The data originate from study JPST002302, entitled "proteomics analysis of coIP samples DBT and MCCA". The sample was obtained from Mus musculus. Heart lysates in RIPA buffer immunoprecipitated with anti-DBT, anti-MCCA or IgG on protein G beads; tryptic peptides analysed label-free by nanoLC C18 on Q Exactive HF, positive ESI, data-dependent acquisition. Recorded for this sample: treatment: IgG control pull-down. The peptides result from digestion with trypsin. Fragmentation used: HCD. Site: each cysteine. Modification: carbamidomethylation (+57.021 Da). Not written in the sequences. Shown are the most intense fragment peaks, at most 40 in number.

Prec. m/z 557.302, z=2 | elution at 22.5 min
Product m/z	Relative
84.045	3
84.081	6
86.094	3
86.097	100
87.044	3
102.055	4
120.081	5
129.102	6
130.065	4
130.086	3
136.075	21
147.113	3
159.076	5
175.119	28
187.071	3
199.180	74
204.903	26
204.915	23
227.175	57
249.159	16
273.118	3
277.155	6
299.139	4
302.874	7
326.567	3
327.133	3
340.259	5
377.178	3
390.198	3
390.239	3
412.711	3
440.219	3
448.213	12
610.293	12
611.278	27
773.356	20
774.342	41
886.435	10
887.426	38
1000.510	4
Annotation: 175.119 y1 +R; 377.178 y3 +SN[+0.9840]; 448.213 y4 +A; 611.278 y5 +Y; 774.342 y6 +Y; 887.426 y7 +I; 1000.510 y8 +L; 227.175 b2 +LL; 340.259 b3 +I; 273.118 y2-NH3; 199.180 a2; 159.076 internal-AS; 249.159 internal-IY-CO; 277.155 internal-IY; 299.139 internal-YY-CO; 327.133 internal-YY; 390.239 internal-LIY; 440.219 internal-IYY; 86.097 imm. L/I; 136.075 imm. Y
Leading candidate: LLIYYASN[+0.9840]R
Match confidence: 0.99
Modified residues: deamidation on N8
Bonds covered: 7 of 8
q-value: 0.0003
Neutral mass: 1112.589 Da
Order not fixed by the main ion series: S7-N8